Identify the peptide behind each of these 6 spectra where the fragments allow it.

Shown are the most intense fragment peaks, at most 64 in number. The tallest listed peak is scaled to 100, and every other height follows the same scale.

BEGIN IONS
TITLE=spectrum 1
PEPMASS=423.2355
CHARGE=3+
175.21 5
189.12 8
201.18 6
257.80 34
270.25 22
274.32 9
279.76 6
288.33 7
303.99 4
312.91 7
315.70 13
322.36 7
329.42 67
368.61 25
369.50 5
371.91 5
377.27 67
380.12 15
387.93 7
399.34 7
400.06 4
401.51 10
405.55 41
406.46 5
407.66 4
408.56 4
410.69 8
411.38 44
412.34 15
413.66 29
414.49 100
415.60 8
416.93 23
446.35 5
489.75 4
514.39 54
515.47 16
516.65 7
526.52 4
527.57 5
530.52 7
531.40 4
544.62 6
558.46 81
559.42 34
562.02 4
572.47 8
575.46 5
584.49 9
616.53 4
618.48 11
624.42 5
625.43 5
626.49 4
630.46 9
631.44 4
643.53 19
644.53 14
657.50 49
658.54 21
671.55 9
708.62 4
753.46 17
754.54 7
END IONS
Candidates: none found

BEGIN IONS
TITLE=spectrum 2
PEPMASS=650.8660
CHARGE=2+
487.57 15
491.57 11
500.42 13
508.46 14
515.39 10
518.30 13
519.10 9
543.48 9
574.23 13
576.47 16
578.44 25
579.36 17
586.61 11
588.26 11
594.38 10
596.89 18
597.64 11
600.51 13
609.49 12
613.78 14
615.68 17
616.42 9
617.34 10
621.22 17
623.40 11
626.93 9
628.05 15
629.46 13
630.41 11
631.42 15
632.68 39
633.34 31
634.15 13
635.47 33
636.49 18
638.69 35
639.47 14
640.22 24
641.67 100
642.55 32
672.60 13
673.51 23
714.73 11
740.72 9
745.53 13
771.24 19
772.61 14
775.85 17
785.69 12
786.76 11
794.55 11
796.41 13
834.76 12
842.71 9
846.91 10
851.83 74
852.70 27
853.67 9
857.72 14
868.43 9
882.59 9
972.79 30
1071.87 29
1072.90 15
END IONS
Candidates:
* TQVDGSILNVVR | uncertain
Ion assignments: 641.67 -> parent-H2O(2+), 972.79 -> y(9), 1071.87 -> y(10), 487.57 -> y(4), 1072.90 -> y(10) isotope, 857.72 -> y(8), 600.51 -> y(5)

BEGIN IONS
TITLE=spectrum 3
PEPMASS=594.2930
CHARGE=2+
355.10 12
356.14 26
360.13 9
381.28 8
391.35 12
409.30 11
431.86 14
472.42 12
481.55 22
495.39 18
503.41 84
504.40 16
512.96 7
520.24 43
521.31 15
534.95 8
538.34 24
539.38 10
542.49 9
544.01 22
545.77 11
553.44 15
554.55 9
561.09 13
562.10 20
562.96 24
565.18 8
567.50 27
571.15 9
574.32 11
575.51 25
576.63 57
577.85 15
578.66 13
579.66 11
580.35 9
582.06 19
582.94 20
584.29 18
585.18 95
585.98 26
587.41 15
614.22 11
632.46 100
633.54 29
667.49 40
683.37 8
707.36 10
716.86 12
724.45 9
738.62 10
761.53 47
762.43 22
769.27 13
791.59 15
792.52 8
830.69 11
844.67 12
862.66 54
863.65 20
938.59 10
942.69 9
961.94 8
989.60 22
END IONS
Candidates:
* EPVTEEPSTAK | favoured
Ion assignments: 632.46 -> y(6), 585.18 -> parent-H2O(2+), 503.41 -> y(5), 862.66 -> y(8), 761.53 -> y(7), 667.49 -> b(6)-H2O, 633.54 -> y(6) isotope, 538.34 -> b(5)-H2O, 762.43 -> y(7) isotope, 481.55 -> y(9)(2+), 863.65 -> y(8) isotope, 504.40 -> y(5) isotope, 409.30 -> b(4)-H2O, 539.38 -> b(5)-H2O isotope

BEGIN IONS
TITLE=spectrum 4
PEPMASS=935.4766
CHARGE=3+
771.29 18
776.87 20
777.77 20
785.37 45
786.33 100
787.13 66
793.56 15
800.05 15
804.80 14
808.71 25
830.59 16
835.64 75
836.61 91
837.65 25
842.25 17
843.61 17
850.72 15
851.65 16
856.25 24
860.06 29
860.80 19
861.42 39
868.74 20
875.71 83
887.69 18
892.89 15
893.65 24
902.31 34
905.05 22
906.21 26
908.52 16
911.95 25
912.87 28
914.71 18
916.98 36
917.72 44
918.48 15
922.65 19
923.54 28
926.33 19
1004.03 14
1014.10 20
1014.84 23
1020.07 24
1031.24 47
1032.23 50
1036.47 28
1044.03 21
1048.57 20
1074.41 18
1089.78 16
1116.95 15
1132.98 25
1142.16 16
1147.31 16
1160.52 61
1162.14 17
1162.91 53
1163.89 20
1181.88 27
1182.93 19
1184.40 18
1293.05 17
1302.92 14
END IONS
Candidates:
* VTDGLYEGIAIGGDVYPGSTLSDHVLR | uncertain
Ion assignments: 835.64 -> b(8), 1160.52 -> y(22)(2+), 1031.24 -> b(21)-H2O(2+), 861.42 -> b(17)(2+), 1181.88 -> y(11), 808.71 -> y(15)(2+), 893.65 -> y(17)(2+), 1182.93 -> y(11) isotope, 1302.92 -> y(25)(2+)

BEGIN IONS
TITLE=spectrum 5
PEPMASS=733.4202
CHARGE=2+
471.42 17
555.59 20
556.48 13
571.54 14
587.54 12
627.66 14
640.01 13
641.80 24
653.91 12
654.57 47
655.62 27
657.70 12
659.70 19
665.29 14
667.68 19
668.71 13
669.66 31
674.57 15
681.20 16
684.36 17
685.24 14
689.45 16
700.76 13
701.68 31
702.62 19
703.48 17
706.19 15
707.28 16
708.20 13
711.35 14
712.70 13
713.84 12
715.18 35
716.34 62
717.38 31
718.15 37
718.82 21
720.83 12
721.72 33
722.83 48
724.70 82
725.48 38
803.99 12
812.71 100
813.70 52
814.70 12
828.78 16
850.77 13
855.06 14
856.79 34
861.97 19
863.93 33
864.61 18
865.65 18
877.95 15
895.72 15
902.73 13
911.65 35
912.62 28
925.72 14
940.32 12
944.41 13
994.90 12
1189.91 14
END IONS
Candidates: no confident match

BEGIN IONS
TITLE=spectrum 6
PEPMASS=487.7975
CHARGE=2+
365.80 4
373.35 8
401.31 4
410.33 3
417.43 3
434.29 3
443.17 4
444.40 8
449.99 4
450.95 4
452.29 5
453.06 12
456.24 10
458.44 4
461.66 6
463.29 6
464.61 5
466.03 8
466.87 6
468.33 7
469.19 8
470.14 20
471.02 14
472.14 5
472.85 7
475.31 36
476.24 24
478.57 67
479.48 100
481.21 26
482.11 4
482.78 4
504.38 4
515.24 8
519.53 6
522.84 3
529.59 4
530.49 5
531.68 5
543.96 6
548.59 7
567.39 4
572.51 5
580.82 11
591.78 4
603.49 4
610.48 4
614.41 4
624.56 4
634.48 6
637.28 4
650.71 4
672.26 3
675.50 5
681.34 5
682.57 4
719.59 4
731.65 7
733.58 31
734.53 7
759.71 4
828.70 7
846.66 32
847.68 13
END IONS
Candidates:
* KLVDATLSK | outside chance
Ion assignments: 478.57 -> parent-H2O(2+), 846.66 -> y(8), 733.58 -> y(7), 847.68 -> y(8) isotope, 456.24 -> b(4), 734.53 -> y(7) isotope, 634.48 -> y(6), 519.53 -> y(5), 610.48 -> b(6)-H2O

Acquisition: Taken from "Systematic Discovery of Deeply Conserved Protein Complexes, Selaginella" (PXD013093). In terms of species, the sample is from Selaginella moellendorffii. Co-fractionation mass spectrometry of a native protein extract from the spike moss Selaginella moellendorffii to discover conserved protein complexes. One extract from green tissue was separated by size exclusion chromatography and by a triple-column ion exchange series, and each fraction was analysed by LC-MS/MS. Enzymatic digestion was performed using trypsin. Instrument for these spectra: Orbitrap Fusion Lumos. Fragment tolerance: 0.5 m/z.